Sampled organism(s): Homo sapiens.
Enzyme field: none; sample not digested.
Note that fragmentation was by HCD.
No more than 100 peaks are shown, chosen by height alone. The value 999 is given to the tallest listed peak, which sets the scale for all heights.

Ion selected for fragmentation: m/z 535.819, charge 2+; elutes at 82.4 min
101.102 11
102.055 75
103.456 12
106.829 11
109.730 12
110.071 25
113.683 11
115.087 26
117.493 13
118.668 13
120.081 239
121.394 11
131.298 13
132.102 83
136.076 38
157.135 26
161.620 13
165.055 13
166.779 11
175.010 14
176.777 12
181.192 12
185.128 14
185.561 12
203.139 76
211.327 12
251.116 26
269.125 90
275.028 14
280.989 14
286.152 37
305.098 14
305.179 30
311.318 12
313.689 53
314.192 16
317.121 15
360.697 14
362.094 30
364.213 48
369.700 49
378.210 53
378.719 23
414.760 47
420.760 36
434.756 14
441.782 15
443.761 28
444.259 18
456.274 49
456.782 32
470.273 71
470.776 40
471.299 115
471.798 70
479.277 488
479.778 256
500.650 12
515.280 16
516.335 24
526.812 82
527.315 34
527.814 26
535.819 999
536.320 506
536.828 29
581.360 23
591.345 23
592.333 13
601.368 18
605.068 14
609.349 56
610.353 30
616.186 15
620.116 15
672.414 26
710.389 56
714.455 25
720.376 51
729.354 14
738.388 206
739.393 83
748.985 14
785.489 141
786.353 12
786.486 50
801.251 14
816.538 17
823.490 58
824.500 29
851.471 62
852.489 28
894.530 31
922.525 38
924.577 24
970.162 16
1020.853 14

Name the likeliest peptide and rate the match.
ERALRELAL - 0.99

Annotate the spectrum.
535.819 p²⁺; 536.320 p²⁺ 13C; 738.388 b6-NH3; 785.489 y7; 471.299 y8²⁺; 269.125 b2-NH3; 132.102 y1; 739.393 b6-NH3 13C; 526.812 p-H2O²⁺; 203.139 y2; 102.055 a1; 470.273 b4; 471.798 y8²⁺ 13C; 851.471 b7-NH3; 609.349 b5-NH3; 313.689 b5²⁺; 378.210 b6²⁺; 786.486 y7 13C; 369.700 b6-NH3²⁺; 286.152 b2; 527.315 p-H2O²⁺ 13C; 305.179 b5-NH3²⁺; 610.353 b5-NH3 13C; 527.814 p-H2O²⁺ 13C2; 714.455 y6; 601.368 y5; 314.192 b5²⁺ 13C; 434.756 b7²⁺; 185.128 y2-H2O

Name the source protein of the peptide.
Uncharacterized protein C15orf39 (C15orf39, Q6ZRI6), residues 881 to 889.